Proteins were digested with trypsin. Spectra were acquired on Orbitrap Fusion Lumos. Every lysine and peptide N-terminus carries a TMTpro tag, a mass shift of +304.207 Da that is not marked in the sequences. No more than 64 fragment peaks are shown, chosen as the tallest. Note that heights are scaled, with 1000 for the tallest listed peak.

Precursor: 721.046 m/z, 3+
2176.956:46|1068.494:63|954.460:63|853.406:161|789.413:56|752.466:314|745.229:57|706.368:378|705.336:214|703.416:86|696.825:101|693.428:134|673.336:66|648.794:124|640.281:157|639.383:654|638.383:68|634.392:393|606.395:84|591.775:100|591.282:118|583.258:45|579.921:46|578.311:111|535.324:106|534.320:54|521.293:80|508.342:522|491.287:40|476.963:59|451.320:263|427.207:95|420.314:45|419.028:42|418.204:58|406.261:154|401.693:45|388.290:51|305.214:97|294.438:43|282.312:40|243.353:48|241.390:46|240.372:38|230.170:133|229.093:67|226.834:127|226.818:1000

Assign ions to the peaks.
229.093 = int. NN; 305.214 = tag ion; 406.261 = b1; 451.320 = y1; 508.342 = y2; 521.293 = b2; 578.311 = b3; 639.383 = y3; 706.368 = b4; 752.466 = y4; 853.406 = b5; 954.460 = b6; 1068.494 = b7

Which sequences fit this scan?
TDGQM[Oxidation]TNNNLLMGK (secure)